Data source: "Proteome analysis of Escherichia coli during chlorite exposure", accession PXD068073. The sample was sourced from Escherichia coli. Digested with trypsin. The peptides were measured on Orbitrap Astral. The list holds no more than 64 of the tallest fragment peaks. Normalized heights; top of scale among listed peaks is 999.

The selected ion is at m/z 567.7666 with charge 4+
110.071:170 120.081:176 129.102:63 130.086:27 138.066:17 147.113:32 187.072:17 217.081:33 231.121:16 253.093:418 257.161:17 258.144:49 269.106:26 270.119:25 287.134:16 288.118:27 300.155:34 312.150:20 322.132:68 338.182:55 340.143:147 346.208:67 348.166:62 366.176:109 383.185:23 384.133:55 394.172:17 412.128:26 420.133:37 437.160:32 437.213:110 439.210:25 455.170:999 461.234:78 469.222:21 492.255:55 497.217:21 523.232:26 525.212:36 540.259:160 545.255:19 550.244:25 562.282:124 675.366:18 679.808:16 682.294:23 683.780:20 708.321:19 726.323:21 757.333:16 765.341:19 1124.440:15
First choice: FGPHQDM[Oxidation]M[Oxidation]FKDLNLTDAQK, highly likely, 90%
Monoisotopic mass: 2267.0351 Da | Explained intensity: 26% | Backbone bonds with an ion: 8 of 18 | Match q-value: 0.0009 | Protein match: Periplasmic chaperone Spy (spy, Q8XDZ4) | Protein positions: 44-62 | Neutral mass: 2267.037 Da | Residues the ladder does not order: F1-H4, Q5-D6, M7-D11, L12-N13, A17-Q18
Annotated peaks:
y1 +K: 147.113
y3 +AQ: 346.208
y4 +D: 461.234
y4++: 231.121
y5 +T: 562.282
y6 +L: 675.366
b4: 439.210
b6 +QD: 682.294
b11++: 683.780
y1-H2O: 129.102
y1-NH3: 130.086
y2-H2O: 257.161
y2-NH3: 258.144
y5-NH3: 545.255
b5-NH3: 550.244
internal TDA: 288.118
imm(H): 110.071
imm(F): 120.081